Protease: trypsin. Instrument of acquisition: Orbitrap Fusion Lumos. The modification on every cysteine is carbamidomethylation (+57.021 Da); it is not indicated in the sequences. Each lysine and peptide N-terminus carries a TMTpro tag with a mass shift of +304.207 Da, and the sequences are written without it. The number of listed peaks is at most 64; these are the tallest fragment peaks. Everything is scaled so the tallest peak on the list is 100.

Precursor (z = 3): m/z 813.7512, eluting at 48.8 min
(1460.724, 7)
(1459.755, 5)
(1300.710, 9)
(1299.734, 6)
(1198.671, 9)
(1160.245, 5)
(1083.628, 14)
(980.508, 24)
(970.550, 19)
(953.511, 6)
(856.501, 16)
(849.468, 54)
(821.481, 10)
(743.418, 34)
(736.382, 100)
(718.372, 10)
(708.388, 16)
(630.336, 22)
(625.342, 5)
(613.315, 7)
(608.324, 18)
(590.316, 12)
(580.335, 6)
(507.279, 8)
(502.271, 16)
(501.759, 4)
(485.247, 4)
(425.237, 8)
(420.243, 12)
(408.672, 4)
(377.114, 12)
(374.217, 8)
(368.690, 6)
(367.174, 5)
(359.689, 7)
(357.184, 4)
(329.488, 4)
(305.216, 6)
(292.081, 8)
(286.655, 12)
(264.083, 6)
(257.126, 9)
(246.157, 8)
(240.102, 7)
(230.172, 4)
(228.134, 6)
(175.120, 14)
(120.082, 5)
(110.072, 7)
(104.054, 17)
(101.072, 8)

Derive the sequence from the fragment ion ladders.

The uncharged mass of the precursor at m/z 813.7512 (3+) is 2438.232 Da.

y series | from C-terminus | start H2O + H+ (19.018):
y1 175.120: +156.102 = R
y2 246.157: +71.037 = A
y3 374.217: +128.060 = Q
y4 502.271: +128.054 = Q
y5 630.336: +128.065 = Q
y6 743.418: +113.082 = L/I
y7 856.501: +113.083 = L/I
y8 970.550: +114.049 = N
y9 1083.628: +113.078 = L/I
y10 1198.671: +115.043 = D
y12 1459.755: +261.084 = perhaps C(+57.02) + T, or M(+15.99) + N (order unknown)
Difference between MH+ and the last y ion: 979.48 = an unassigned stretch

The b series is read from the N-terminus and starts from a proton (1.007):
b1 420.243: +419.236 = D with the terminal +304.21
b2 507.279: +87.036 = S
b3 608.324: +101.045 = T
b4 736.382: +128.058 = Q
b5 849.468: +113.086 = L/I
b6 980.508: +131.040 = M

Result: DSTQLM{261.084}DLNLLQQQAR, incomplete where a mass is shown. L stands for leucine or isoleucine, which have the same mass.

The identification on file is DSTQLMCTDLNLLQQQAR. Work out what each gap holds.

The gap of 261.084 is C(cam)T, calculated 261.078.
Whole peptide: calculated 2438.222 Da, measured 2438.232.

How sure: secure, 99%
Explained peaks:
101.072  imm. Q
104.054  imm. M
175.120  y1
228.134  int LN
246.157  y2
257.126  int QQ
264.083  int MC-CO
292.081  int MC
305.216  intact tag
357.184  y3-NH3
374.217  y3
377.114  int CTD
420.243  b1
485.247  y4-NH3
502.271  y4
507.279  b2
580.335  a3
590.316  b3-H2O
608.324  b3
613.315  y5-NH3
630.336  y5
708.388  a4
718.372  b4-H2O
736.382  b4
743.418  y6
849.468  b5
856.501  y7
953.511  y8-NH3
970.550  y8
980.508  b6
1083.628  y9
1198.671  y10
1459.755  y12